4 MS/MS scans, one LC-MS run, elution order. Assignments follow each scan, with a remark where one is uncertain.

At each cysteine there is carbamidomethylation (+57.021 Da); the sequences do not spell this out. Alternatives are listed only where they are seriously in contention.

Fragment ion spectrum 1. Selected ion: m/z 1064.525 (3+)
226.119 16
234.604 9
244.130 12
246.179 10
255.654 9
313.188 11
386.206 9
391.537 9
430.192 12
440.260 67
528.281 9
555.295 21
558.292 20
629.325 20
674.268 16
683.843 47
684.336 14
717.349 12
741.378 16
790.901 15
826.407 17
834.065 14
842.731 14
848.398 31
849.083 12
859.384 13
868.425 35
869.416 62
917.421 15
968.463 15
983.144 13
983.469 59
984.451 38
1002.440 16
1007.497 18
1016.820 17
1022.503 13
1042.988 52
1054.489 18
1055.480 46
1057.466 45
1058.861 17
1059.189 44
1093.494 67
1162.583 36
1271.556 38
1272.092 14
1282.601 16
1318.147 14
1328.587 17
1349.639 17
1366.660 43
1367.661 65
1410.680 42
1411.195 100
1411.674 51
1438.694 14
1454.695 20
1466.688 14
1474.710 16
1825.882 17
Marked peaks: b3-H2O 226.119 | b3 244.130 | y2 246.179 | internal PSK 313.188 | b9++ 386.206 | y4 440.260 | y5 555.295 | b6 558.292 | b7 629.325 | y13++ 683.843 | y6 684.336 | b16++ 741.378 | b17++ 790.901 | y8 869.416 | y9 983.469 | y10 1054.489 | precursor-NH3+++ 1058.861 | precursor-NH3+++ M+1 1059.189 | y13-NH3 1349.639 | y13 1366.660 | b29-H2O++ 1367.661 | b15 1410.680 | b15 M+1 1411.674 | y30++ 1474.710 | b20 1825.882
Proposed peptide: TAAKGEAAAERPGEAAVASSPSKANGQEN(+0.98)GHVK (medium, 75%); or TAAKGEAAAERPGEAAVASSPSKAN(+0.98)GQENGHVK (very low, 15%)
Too few site-determining ions to place the modification firmly.
Protein's organism: Homo sapiens

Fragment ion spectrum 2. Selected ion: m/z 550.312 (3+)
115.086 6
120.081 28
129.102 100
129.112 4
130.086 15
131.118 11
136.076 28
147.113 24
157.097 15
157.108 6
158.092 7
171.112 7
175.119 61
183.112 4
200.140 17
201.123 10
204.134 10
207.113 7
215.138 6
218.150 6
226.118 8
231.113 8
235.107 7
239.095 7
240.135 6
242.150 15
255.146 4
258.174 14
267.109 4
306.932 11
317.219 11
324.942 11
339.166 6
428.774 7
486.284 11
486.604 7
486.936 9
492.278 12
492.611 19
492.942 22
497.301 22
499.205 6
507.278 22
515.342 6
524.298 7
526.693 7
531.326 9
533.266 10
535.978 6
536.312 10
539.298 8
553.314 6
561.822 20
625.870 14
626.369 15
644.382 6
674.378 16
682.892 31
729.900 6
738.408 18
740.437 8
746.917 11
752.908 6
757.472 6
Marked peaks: a1 129.102 | immonium R 129.112 | b1 157.097 | y1-H2O 157.108 | y1-NH3 158.092 | y1 175.119 | b4-H2O++ 255.146 | y4++ 258.174 | internal EH 267.109 | y7++ 428.774 | y8++ 497.301 | y4 515.342 | y9-NH3++ 553.314 | y9++ 561.822 | y10++ 625.870 | y5-H2O 626.369 | y5 644.382 | y11-NH3++ 674.378 | y11++ 682.892 | y12-NH3++ 738.408 | y6-NH3 740.437 | y12++ 746.917 | y6 757.472
Proposed peptide: (+43.01)-LQNKEHVIEALRR (high, 99%)
Backbone bonds with an ion: 10 of 12
Protein's organism: Homo sapiens

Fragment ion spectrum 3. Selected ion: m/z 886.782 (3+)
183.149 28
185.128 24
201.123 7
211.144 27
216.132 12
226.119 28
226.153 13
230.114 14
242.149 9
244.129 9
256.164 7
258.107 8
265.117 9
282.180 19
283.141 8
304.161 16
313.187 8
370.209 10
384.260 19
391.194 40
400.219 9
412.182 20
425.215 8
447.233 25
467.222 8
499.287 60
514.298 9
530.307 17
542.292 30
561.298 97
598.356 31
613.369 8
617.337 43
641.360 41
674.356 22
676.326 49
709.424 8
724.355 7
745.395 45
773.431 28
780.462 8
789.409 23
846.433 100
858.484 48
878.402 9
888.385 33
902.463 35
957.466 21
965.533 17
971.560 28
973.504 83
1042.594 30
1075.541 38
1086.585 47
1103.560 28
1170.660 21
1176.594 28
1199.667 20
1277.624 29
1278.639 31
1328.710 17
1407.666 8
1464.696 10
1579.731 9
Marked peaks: a2 230.114 | internal LAG 242.149 | y4-NH3++ 244.129 | internal GVV 256.164 | b2 258.107 | internal PLA 282.180 | y2 304.161 | internal KGVV 384.260 | y3 391.194 | internal DKGV 400.219 | b4-H2O 425.215 | a5 514.298 | b5 542.292 | y5 561.298 | a6 613.369 | b6 641.360 | y6 676.326 | y7 789.409 | y8 846.433 | y9-NH3 957.466 | y10 1075.541 | y11 1176.594 | y12 1277.624
Proposed peptide: (+43.01)-VDKGVVPLAGTDGETTTQGLDGLSER (fairly high, 90%)
Backbone bonds with an ion: 12 of 25
Protein's organism: Homo sapiens

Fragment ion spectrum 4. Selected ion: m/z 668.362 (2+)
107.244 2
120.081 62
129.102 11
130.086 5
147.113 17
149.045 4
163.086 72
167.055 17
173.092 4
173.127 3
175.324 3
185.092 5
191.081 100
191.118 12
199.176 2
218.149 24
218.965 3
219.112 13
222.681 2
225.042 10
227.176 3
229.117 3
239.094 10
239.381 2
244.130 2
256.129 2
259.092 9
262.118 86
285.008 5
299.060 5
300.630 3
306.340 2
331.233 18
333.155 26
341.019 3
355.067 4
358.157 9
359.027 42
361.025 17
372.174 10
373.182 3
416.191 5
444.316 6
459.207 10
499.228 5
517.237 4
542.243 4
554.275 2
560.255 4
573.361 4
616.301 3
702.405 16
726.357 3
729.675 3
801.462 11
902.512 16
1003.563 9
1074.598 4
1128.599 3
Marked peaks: immonium F 120.081 | y1-H2O 129.102 | y1-NH3 130.086 | y1 147.113 | a1 163.086 | internal AT 173.092 | b1 191.081 | y2 218.149 | internal IL 227.176 | internal VE 229.117 | internal AAT 244.130 | internal EE 259.092 | b2 262.118 | y3 331.233 | b3 333.155 | internal VEE 358.157 | internal EEI 372.174 | b4-H2O 416.191 | y4 444.316 | internal TVEE 459.207 | b5-H2O 517.237 | y5 573.361 | b6-H2O 616.301 | y6 702.405 | y7 801.462 | y8 902.512 | y9 1003.563 | y10 1074.598 | y11-NH3 1128.599
Proposed peptide: (+43.01)-FAATTVEEILAK (high, 99%)
Backbone bonds with an ion: 11 of 11
Protein's organism: Homo sapiens

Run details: Sample: Homo sapiens. Tissue protein digested; peptides fractionated by basic reversed-phase LC into 12 fractions; label-free LC-MS/MS on Q Exactive (data-dependent acquisition), duplicate injections. The sample: material: lung tissue; clinical group: lung squamous cell carcinoma tumor; method: label-free LC-MS/MS, Q Exactive, basic reversed-phase fractionation; fraction: bRPLC fraction 11. Cleaved with trypsin. Frag. method: HCD.